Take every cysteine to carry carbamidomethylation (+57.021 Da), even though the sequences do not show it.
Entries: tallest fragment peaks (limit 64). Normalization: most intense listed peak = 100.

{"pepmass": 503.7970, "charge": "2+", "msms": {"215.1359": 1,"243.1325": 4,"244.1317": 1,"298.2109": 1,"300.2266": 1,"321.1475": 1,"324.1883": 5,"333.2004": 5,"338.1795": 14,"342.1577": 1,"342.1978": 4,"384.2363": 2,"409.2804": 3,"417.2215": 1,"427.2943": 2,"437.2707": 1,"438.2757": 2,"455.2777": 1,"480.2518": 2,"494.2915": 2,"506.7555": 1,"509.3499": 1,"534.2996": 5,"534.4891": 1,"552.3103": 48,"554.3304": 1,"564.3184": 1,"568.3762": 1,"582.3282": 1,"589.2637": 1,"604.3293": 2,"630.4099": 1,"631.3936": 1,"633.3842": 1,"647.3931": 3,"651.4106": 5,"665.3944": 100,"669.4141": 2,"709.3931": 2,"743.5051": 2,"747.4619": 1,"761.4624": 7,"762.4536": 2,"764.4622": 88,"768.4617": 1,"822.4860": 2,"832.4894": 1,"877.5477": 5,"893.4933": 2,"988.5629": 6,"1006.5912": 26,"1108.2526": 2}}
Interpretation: ELVLK[hydroxyisobutyryl]YR (0.90)
Modifications: hydroxyisobutyrylation on K5 | Precursor mass error: -6.4 ppm | Matched intensity: 81% | Precursor neutral mass: 1005.579 Da
Peak annotations:
* 215.1359 = a2
* 243.1325 = b2
* 324.1883 = b3-H2O
* 333.2004 = y4++
* 338.1795 = y2
* 342.1978 = b3
* 437.2707 = b4-H2O
* 534.2996 = y3-H2O
* 552.3103 = y3
* 665.3944 = y4
* 669.4141 = b5
* 764.4622 = y5
* 877.5477 = y6
* 1006.5912 = precursor

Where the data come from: The sample is from Mus musculus. Recorded for this sample: material: kidney. The protein sample was treated with trypsin for digestion. Which instrument? timsTOF Pro. Multiply charged fragments may be listed at their singly charged m/z, since the data were charge-deconvoluted.